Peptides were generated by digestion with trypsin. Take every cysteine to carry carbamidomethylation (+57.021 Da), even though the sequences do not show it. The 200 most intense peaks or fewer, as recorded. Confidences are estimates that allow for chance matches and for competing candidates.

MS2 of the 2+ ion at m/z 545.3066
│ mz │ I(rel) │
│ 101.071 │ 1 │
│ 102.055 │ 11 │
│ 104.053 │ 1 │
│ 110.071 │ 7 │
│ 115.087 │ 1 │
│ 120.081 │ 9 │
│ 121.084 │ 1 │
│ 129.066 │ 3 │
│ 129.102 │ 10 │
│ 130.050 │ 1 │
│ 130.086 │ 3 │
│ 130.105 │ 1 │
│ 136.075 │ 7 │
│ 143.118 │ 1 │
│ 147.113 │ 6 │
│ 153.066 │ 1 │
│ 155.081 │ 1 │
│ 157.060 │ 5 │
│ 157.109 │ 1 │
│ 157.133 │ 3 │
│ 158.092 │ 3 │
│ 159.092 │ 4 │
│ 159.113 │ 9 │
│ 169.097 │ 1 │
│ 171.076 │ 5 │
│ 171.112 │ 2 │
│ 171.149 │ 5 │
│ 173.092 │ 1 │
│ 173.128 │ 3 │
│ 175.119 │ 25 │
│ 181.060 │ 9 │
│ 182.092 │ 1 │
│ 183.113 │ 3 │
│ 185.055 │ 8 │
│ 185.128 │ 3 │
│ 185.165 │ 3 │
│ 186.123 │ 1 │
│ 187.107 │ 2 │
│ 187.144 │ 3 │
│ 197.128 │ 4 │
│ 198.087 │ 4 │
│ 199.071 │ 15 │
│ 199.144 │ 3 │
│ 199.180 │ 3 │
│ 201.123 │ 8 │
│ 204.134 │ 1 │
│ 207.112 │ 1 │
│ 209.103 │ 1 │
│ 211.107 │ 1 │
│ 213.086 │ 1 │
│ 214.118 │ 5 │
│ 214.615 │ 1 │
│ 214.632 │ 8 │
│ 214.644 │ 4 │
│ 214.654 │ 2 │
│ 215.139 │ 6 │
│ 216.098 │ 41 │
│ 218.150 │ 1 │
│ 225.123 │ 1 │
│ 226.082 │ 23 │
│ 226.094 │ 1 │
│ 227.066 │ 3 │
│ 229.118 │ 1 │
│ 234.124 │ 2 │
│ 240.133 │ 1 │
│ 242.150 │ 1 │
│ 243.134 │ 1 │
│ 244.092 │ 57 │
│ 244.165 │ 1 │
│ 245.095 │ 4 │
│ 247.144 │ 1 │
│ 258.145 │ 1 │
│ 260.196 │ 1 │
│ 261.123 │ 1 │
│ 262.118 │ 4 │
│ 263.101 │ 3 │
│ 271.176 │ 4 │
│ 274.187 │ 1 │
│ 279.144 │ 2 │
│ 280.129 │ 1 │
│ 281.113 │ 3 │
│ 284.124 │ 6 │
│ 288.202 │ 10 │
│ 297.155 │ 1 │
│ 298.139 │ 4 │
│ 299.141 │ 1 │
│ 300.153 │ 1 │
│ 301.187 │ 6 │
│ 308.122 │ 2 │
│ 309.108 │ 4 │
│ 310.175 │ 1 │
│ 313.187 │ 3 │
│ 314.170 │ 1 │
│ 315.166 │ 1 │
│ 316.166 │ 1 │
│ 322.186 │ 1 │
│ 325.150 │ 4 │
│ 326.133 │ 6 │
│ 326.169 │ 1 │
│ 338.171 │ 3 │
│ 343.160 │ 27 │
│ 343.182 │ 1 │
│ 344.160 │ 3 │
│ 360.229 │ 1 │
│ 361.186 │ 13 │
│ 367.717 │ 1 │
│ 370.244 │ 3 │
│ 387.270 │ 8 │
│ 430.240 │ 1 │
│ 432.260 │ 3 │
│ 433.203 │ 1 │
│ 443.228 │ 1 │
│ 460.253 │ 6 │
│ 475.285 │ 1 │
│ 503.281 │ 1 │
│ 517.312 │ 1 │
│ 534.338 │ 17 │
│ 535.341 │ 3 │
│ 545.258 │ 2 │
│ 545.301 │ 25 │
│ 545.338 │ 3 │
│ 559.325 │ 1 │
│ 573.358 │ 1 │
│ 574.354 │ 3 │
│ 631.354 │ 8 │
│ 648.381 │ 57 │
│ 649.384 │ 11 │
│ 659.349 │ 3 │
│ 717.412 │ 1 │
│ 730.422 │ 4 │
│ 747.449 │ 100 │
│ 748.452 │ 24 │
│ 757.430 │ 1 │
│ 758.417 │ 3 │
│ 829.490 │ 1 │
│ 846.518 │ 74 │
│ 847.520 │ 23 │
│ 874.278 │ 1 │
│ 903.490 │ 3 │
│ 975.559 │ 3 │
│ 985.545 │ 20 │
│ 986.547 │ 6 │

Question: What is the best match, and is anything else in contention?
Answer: NEVVNFVLR
Assignment confidence: high

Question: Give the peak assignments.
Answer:
- immonium E, 102.055
- immonium F, 120.081
- immonium F iso1, 121.084
- y1-H2O, 157.109
- y1-NH3, 158.092
- VV-CO internal, 171.149
- y1, 175.119
- VN-CO internal, 186.123
- VV internal, 199.144
- EV-CO internal, 201.123
- EV-H2O internal, 211.107
- VN internal, 214.118
- a2, 216.098
- b2-H2O, 226.082
- b2-NH3, 227.066
- EV internal, 229.118
- NF-CO internal, 234.124
- b2, 244.092
- b2 iso1, 245.095
- FV internal, 247.144
- NF internal, 262.118
- y2-NH3, 271.176
- y2, 288.202
- VVN internal, 313.187
- a3, 315.166
- b3-H2O, 325.150
- b3-NH3, 326.133
- b3, 343.160
- b3 iso1, 344.160
- FVL internal, 360.229
- VNF internal, 361.186
- y3-NH3, 370.244
- y3, 387.270
- VVNF internal, 460.253
- y4-NH3, 517.312
- y4, 534.338
- y4 iso1, 535.341
- prec^2, 545.301
- y5-NH3, 631.354
- y5, 648.381
- y5 iso1, 649.384
- y6-NH3, 730.422
- y6, 747.449
- y6 iso1, 748.452
- y7-NH3, 829.490
- y7, 846.518
- y7 iso1, 847.520
- y8, 975.559

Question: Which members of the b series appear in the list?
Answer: b2 and b3.

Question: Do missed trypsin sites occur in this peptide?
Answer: None were missed.